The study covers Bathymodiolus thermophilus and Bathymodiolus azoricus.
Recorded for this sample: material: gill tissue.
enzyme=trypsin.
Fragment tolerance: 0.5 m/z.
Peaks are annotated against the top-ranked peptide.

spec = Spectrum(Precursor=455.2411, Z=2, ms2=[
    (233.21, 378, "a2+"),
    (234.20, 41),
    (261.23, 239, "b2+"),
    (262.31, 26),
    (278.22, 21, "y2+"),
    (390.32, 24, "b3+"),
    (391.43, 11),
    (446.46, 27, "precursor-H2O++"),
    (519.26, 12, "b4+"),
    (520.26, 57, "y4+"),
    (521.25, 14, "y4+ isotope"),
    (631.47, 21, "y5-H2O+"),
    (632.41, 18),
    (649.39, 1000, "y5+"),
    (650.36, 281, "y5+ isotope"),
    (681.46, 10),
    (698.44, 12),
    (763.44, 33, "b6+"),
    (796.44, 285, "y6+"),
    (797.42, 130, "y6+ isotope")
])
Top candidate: IFEELMK (confident)
PTMs: none
Calculated monoisotopic mass: 908.4677 Da
Explained intensity: 95%
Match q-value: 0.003
Measured neutral mass: 908.468 Da